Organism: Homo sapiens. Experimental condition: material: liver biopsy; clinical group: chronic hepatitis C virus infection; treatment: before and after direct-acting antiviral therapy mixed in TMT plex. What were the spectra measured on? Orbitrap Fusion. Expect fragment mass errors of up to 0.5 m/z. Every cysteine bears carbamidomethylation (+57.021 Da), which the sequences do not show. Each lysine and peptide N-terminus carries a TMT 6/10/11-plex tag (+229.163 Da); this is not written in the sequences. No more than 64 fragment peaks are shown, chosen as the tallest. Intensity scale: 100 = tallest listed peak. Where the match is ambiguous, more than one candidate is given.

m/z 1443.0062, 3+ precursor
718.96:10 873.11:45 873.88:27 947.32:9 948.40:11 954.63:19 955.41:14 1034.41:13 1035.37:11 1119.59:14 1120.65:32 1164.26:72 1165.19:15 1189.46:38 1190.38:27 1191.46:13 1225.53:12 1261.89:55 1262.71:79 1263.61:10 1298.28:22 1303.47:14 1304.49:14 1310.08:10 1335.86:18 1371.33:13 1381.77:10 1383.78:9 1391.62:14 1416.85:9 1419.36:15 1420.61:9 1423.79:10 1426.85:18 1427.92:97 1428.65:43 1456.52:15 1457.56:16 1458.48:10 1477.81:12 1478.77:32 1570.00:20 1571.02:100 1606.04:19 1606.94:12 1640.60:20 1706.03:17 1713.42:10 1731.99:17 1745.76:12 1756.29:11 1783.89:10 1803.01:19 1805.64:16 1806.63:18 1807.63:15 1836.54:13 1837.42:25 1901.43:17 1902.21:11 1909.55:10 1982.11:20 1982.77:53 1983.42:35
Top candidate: unassigned